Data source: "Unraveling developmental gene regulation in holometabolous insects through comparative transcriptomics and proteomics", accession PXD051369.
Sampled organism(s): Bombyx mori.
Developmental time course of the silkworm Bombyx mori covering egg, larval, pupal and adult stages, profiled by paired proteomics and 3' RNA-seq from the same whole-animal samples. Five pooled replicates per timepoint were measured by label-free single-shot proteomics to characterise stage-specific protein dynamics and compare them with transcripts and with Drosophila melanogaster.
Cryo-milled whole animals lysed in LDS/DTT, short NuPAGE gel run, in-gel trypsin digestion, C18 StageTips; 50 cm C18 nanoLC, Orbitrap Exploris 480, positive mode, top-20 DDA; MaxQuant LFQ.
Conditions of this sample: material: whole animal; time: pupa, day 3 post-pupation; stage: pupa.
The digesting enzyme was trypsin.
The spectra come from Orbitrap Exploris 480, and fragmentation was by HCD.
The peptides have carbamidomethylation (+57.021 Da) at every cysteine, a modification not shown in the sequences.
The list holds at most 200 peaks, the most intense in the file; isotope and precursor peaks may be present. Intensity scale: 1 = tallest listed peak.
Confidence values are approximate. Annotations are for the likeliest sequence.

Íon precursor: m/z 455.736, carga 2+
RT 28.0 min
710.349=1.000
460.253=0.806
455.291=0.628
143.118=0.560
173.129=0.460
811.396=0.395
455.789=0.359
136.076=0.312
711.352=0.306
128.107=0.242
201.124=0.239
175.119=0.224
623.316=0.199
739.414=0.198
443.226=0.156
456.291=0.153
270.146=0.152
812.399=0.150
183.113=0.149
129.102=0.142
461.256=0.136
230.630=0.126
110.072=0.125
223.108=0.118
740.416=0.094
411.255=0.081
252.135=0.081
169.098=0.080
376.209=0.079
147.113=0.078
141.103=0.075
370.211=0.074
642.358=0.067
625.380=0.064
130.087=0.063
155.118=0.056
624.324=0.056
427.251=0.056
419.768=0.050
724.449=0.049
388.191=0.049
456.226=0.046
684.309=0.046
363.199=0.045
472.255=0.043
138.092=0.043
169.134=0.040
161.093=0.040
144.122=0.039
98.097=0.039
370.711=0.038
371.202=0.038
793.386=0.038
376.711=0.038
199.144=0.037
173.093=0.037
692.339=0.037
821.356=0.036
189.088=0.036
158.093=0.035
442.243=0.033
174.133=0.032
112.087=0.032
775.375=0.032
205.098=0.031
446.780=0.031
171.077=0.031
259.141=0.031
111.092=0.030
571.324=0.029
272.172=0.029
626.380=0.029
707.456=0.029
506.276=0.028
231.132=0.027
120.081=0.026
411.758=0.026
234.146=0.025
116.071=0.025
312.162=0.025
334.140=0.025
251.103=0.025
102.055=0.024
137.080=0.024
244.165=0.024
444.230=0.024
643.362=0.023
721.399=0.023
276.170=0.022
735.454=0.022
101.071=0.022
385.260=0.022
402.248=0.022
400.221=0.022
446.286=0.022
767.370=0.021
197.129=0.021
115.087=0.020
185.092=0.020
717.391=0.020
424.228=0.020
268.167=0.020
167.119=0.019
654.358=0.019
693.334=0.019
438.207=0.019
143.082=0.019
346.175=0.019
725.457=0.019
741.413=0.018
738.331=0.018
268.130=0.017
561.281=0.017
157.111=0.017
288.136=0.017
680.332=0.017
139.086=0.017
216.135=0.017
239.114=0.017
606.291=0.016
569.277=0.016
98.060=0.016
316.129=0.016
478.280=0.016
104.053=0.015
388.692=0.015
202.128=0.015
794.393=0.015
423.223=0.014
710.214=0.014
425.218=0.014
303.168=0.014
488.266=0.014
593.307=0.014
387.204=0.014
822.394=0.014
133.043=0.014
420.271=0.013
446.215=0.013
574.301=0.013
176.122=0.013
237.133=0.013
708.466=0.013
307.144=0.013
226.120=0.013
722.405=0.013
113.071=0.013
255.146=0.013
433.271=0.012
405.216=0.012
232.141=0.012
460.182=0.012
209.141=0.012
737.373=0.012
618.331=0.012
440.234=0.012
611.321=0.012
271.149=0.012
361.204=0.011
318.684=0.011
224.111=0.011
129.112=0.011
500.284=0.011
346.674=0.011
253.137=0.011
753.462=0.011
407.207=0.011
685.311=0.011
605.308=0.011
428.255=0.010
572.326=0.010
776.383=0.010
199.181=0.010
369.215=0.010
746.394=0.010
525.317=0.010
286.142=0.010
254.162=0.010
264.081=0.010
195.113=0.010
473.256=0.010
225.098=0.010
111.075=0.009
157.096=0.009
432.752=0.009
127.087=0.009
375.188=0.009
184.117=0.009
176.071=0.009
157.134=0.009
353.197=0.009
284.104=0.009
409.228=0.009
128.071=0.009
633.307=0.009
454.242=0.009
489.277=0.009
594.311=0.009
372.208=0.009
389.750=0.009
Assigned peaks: y1 +R = 175.119; y2 +T = 276.170; y3 +S = 363.199; y4 +P = 460.253; y4^2 = 230.630; y5 +Y = 623.316; y5^2 = 312.162; y6 +S = 710.349; y7 +T = 811.396; b2 +VT = 201.124; y1-NH3 = 158.093; y2-NH3 = 259.141; y3-NH3 = 346.175; y4-H2O = 442.243; y4-NH3 = 443.226; y5-H2O = 605.308; y5-NH3 = 606.291; y6-H2O = 692.339; y7-H2O = 793.386; b2-H2O = 183.113; b3-H2O = 270.146; a2 = 173.129; int PS-CO = 157.096; int TS-CO = 161.093; int TS-H2O = 171.077; int PS = 185.092; int TS = 189.088; int SY-CO = 223.108; int SY = 251.103; int PST-H2O = 268.130; int PST = 286.142; immonium R-NH3 = 112.087; immonium Y = 136.076; immonium Y isotope = 137.080; a2 isotope = 174.133; y1 isotope = 176.122; b2-H2O isotope = 184.117; b2 isotope = 202.128; int SY-CO isotope = 224.111; y4^2 isotope = 231.132; b3-H2O isotope = 271.149; y4-NH3 isotope = 444.230; y4 isotope = 461.256; y5 isotope = 624.324; y6 isotope = 711.352; y7-H2O isotope = 794.393; y7 isotope = 812.399
Sequence: VTSYPSTR
How sure: 99%
PTMs: none; Molecular formula: C39H63N11O14; Theoretical neutral mass: 909.4556 Da; Explained intensity: 49%; Cleavages seen: 7 of 7; Organism: Bombyx mori; Observed mass: 909.457 Da; Order not shown by the fragments: none